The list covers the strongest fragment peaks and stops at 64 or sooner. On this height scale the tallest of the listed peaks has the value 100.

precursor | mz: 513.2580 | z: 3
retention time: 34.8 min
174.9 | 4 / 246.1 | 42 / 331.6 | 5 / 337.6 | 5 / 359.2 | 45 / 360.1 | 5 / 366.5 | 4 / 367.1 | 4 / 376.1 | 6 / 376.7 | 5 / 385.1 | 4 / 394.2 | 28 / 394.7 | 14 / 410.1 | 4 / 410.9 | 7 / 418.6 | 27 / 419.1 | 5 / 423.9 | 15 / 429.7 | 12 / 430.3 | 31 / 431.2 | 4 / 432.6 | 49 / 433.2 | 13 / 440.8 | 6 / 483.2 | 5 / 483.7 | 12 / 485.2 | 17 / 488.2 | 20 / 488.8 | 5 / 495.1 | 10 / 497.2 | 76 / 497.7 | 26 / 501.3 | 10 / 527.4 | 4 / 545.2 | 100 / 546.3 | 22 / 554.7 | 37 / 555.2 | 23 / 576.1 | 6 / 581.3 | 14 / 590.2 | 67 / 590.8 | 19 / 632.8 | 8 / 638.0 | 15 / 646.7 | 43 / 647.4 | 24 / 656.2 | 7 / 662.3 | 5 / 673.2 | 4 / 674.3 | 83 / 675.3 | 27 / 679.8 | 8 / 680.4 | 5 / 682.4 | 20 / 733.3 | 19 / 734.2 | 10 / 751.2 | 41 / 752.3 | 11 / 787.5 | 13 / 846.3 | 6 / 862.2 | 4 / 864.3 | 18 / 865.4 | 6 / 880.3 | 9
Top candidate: ENHDLAALEDALAR
Match probability: 0.99
Modified residues: none; Error: -0.7 ppm; Matched intensity: 74%; Cleavages seen: 8 of 13; Taxon: Halobacterium salinarum; Observed mass: 1536.752 Da; Residues whose order the peaks leave open: E1-A6
Interpreted peaks:
174.9 | 4 y1 / 246.1 | 42 y2 / 331.6 | 5 ? / 337.6 | 5 y6^2 / 359.2 | 45 y3 / 360.1 | 5 y3+i / 366.5 | 4 ? / 367.1 | 4 b7-H2O^2 / 376.1 | 6 b7^2 / 376.7 | 5 ? / 385.1 | 4 y7-H2O^2 / 394.2 | 28 y7^2 / 394.7 | 14 ? / 410.1 | 4 ? / 410.9 | 7 ? / 418.6 | 27 ? / 419.1 | 5 ? / 423.9 | 15 b8-H2O^2 / 429.7 | 12 y8^2 / 430.3 | 31 y4 / 431.2 | 4 y4+i / 432.6 | 49 b8^2 / 433.2 | 13 ? / 440.8 | 6 ? / 483.2 | 5 ? / 483.7 | 12 ? / 485.2 | 17 ? / 488.2 | 20 b9-H2O^2 / 488.8 | 5 ? / 495.1 | 10 ? / 497.2 | 76 b9^2 / 497.7 | 26 ? / 501.3 | 10 ? / 527.4 | 4 ? / 545.2 | 100 y5 / 546.3 | 22 y5+i / 554.7 | 37 b10^2 / 555.2 | 23 ? / 576.1 | 6 ? / 581.3 | 14 b11-H2O^2 or a5 / 590.2 | 67 b11^2 / 590.8 | 19 ? / 632.8 | 8 ? / 638.0 | 15 ? / 646.7 | 43 b12^2 / 647.4 | 24 ? / 656.2 | 7 y6-H2O / 662.3 | 5 ? / 673.2 | 4 ? / 674.3 | 83 y6 / 675.3 | 27 y6+i / 679.8 | 8 ? / 680.4 | 5 ? / 682.4 | 20 b13^2 / 733.3 | 19 b7-H2O / 734.2 | 10 b7-H2O+i / 751.2 | 41 b7 / 752.3 | 11 b7+i / 787.5 | 13 y7 / 846.3 | 6 b8-H2O / 862.2 | 4 ? / 864.3 | 18 b8 / 865.4 | 6 b8+i / 880.3 | 9 ?

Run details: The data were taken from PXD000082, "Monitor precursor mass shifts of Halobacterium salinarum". The study covers Halobacterium salinarum and Homo sapiens. The proteins underwent trypsin digestion. MS2 spectra: CID, acquired on LTQ Orbitrap. Expect fragment mass errors of up to 0.5 m/z.